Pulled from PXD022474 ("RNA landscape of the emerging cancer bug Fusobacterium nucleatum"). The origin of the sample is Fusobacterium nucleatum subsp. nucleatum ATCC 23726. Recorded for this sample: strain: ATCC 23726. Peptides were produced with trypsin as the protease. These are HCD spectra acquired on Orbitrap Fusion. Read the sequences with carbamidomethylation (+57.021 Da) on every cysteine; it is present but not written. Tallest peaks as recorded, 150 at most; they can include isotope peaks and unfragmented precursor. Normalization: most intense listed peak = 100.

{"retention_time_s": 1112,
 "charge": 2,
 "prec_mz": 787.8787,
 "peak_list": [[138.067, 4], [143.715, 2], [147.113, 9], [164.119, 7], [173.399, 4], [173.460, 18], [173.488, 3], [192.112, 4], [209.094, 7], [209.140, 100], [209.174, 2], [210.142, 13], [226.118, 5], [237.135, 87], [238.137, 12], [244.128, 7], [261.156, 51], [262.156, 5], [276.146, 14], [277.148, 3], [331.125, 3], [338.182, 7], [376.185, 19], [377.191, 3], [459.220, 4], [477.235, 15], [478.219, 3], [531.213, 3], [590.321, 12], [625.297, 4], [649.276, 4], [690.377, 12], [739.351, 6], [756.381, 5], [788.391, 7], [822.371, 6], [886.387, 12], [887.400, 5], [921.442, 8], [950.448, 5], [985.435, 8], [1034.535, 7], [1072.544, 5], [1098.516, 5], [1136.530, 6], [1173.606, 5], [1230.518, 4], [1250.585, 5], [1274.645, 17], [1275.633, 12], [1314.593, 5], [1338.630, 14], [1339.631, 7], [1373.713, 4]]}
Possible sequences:
1) HVTTGEGGM(+15.99)VLTN(+0.98)NK (99%)
Modifications: oxidation on M9 and deamidation on N13
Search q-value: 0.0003
Protein: UDP-4-keto-6-deoxy-N-acetylglucosamine 4-aminotransferase (pseC, D5RFF7)
Neutral mass: 1573.743 Da
Residues the ladder does not order: H1-V2, G5-E6
Peak labels:
y1+	147.11
a2+	209.14
a2+ iso1	210.14
b2+	237.14
b2+ iso1	238.14
y2-NH3+	244.13
y2+	261.16
TN(+0.98)N internal	331.13
b3+	338.18
y3+	376.19
y3+ iso1	377.19
y4-H2O+	459.22
y4+	477.24
y5+	590.32
b6+	625.30
b8+	739.35
b9+	886.39
b10-CH4SO+	921.44
y9+	950.45
b10+	985.44
b11-CH4SO+	1034.54
b11+	1098.52
y11+	1136.53
b13+	1314.59
y13+	1338.63
y13+ iso1	1339.63